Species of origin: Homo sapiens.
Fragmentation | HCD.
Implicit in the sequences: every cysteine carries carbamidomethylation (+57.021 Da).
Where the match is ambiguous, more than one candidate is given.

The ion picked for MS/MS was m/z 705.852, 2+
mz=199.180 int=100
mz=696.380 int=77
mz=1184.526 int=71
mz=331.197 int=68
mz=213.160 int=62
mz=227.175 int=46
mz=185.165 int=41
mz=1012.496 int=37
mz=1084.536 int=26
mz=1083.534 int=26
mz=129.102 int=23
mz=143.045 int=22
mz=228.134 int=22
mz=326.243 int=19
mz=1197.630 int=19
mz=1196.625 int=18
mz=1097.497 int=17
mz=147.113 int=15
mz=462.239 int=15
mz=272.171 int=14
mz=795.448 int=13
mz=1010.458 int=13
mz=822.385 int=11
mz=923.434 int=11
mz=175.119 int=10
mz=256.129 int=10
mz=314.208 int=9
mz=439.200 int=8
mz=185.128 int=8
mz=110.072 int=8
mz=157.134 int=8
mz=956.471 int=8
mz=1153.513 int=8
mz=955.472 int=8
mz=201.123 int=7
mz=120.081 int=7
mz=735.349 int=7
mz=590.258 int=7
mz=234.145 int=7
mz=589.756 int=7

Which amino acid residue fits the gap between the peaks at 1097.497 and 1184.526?
The peaks are 87.029 apart, matching serine (S) with residue mass 87.032.

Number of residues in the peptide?
Number of residues: 13.

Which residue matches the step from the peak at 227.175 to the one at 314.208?
The distance between the peaks is 87.033, which fits the residue mass of serine (S), 87.032.

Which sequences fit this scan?
ILSSSTSCLMPSK
Conf.: confident, 99%

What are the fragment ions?
147.113 -> y1 +K; 234.145 -> y2 +S; 331.197 -> y3 +P; 462.239 -> y4 +M; 735.349 -> y6 +CL; 822.385 -> y7 +S; 923.434 -> y8 +T; 1010.458 -> y9 +S; 1097.497 -> y10 +S; 1184.526 -> y11 +S; 227.175 -> b2 +IL; 314.208 -> b3 +S; 129.102 -> y1-H2O; 199.180 -> a2; 201.123 -> internal LS

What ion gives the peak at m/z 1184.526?
m/z 1184.526 is assigned as y11, that is, the last 11 residues (SSSTSCLMPSK), charge 1+.

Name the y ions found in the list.
y1, y2, y3, y4, y6, y7, y8, y9, y10 and y11.

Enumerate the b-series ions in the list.
b2 and b3.

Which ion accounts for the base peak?
m/z 199.180: a2, the first 2 residues (IL), charge 1+, minus CO.